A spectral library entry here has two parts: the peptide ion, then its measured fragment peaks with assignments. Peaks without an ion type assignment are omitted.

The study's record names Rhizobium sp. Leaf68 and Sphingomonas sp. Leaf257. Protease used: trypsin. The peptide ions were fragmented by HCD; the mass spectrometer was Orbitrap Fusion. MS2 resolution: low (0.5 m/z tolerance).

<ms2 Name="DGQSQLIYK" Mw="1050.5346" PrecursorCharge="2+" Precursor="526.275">
<mzs>129.06 136.05 145.06 147.06 155.03 173.04 273.17 283.13 292.22 301.06 310.20 388.13 423.28 424.24 431.29 440.24 498.27 516.17 536.39 537.32 611.25 629.29 647.40 664.37 665.36 725.36 733.43 751.44 752.42 862.50 879.52</mzs>
<intensities>2368 1003 1903 3811 389 3284 261 1661 880 1632 10000 634 3301 645 2771 943 421 249 3052 435 467 643 977 1508 383 295 326 9131 1467 818 487</intensities>
<label>"y1-H2O" "Y immonium" "a2" "y1" "b2-H2O" "b2" "a3" "b3-H2O" "y2-H2O" "b3" "y2" "b4" "y3" "y3 iso1" "y7-H2O^2" "y7^2" "b5-H2O" "b5" "y4" "y4 iso1" "b6-H2O" "b6" "y5-NH3" "y5" "y5 iso1" "b7-NH3" "y6-H2O" "y6" "y6 iso1" "y7-NH3" "y7"</label>
</ms2>
Certainty: near certain

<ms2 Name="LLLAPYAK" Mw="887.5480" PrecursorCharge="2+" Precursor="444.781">
<mzs>129.08 136.06 147.08 199.17 218.17 227.18 332.17 340.24 381.21 460.23 478.28 479.25 531.31 549.31 550.26 662.42 663.33 775.53 776.46</mzs>
<intensities>491 201 367 9766 2019 3420 2408 356 769 517 10000 985 605 2822 340 5728 620 784 170</intensities>
<label>"y1-H2O" "Y immonium" "y1" "a2" "y2" "b2" "y6^2" "b3" "y3" "y4-H2O" "y4" "y4 iso1" "y5-H2O" "y5" "y5 iso1" "y6" "y6 iso1" "y7" "y7 iso1"</label>
</ms2>
Certainty: near certain

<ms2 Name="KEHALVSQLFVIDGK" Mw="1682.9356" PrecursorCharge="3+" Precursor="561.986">
<mzs>120.15 129.11 147.08 204.11 290.22 319.20 339.80 383.37 432.22 447.35 466.28 503.76 531.37 532.23 577.49 579.35 678.45 791.50 893.49 1006.55</mzs>
<intensities>4421 3176 1392 3499 1455 3293 2612 1429 4014 3359 1561 3088 5767 1367 3091 3044 10000 4827 2291 1823</intensities>
<label>"F immonium" "y1-H2O" "y1" "y2" "b5^2" "y3" "b6^2 or y6^2" "b7^2" "y4" "b8^2" "b4" "y9^2 or b9^2" "y5" "y5 iso1" "b10^2" "b5" "y6 or b6" "y7" "b8" "y9 or b9"</label>
</ms2>
Certainty: near certain

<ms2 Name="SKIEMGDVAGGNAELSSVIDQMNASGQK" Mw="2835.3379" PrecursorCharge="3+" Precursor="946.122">
<mzs>129.09 147.07 216.15 258.12 275.24 329.16 332.21 419.30 420.29 458.25 490.27 580.49 587.29 589.33 604.33 605.28 615.97 680.48 735.36 736.63 761.35 780.54 824.11 842.41 860.47 863.44 864.58 931.53 961.42 978.46 979.54 1091.53 1092.54</mzs>
<intensities>3425 2073 2415 934 1027 1333 4951 7866 2158 1666 4578 1448 1743 1481 8657 1147 5884 5957 6108 3916 1938 1471 1334 927 2759 3628 2343 2493 922 10000 3438 7910 2939</intensities>
<label>"y1-H2O" "y1" "b2" "y2-NH3" "y2" "b3" "y3" "y4" "y4 iso1" "b4" "y5" "b12^2" "y6-NH3" "b5" "y6" "y6 iso1" "b13^2" "b14^2" "y7" "b15^2" "b7" "b16^2" "b17^2" "b8-H2O" "b8" "y8" "y8 iso1" "b9" "y9-NH3" "y9" "y9 iso1" "y10" "y10 iso1"</label>
</ms2>
Certainty: near certain